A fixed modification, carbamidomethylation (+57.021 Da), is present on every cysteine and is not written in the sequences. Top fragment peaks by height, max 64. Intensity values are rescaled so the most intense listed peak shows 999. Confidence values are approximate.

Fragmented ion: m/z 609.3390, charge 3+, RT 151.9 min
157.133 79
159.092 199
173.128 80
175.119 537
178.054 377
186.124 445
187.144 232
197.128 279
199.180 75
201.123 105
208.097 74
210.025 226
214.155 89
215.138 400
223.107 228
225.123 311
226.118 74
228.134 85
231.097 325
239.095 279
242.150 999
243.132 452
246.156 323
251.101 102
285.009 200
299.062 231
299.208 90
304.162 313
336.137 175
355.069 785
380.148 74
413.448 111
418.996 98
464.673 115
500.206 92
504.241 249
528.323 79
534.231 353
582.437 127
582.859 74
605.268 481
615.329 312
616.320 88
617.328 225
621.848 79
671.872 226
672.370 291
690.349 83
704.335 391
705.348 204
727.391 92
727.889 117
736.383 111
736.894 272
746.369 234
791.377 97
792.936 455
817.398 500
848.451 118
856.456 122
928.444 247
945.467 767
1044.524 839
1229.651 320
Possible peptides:
* LQIEIGKVQAELEEAR 99%
Mods: none
Theoretical neutral mass: 1824.9945 Da
Error: +0.4 ppm
Explained intensity: 54%
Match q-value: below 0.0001
From protein: Lamin-B2 (Lmnb2, P21619)
Taxon: Mus musculus
Neutral mass: 1824.995 Da
Residues whose order the peaks leave open: L1-Q2, G6-K7
Fragment ions:
y1	175.119
internal GK	186.124
a2	214.155
internal IE-CO	215.138
b2-NH3	225.123
internal VQ	228.134
b2	242.150
internal IE	243.132
y2	246.156
internal IGK	299.208
y4	504.241
y11++	615.329
y5	617.328
y12++	671.872
y12++ isotope	672.370
y13-H2O++	727.391
y13-NH3++	727.889
y13++	736.383
y6	746.369
y14++	792.936
y7	817.398
y15-NH3++	848.451
y8-NH3	928.444
y8	945.467
y9	1044.524
y11	1229.651

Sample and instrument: Organism of origin: Mus musculus. Conditions of this sample: strain: conditionally immortalized mouse podocyte line; material: differentiated podocytes (cultured cells); treatment: dasatinib; dose: 2 µM; time: 1 h treatment; extract: phosphotyrosine immunoprecipitation, in-gel trypsin digest. Proteolytic enzyme: trypsin. The mass spectrometer was Q Exactive.